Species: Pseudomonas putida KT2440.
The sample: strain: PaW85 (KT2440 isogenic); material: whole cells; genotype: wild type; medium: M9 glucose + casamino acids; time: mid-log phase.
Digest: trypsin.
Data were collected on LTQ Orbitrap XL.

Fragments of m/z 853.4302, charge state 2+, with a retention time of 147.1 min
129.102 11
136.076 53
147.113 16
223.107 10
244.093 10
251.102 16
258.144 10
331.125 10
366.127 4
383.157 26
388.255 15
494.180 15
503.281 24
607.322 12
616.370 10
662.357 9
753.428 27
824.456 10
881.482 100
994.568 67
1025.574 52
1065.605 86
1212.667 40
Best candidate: YSDQFALGAHLDLQK 0.99
Modified residues: none | Bonds covered: 12 of 14 | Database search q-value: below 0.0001 | Protein match: Carbohydrate-selective porin (oprB-I, Q88P34) | Residues: 79-93 | Organism: Pseudomonas putida | Observed mass: 1704.846 Da | Order not fixed by the main ion series: Y1-S2, L13-Q14
Peaks accounted for:
129.102 11 y1-18
136.076 53 imm(Y)
147.113 16 y1
223.107 10 a2
244.093 10 internal DQ
251.102 16 b2
258.144 10 y2-17
331.125 10 internal SDQ
366.127 4 b3
383.157 26 ?
388.255 15 y3
494.180 15 b4
503.281 24 y4
607.322 12 ?
616.370 10 y5
662.357 9 y12-17^2
753.428 27 y6
824.456 10 y7
881.482 100 y8
994.568 67 y9
1025.574 52 ?
1065.605 86 y10
1212.667 40 y11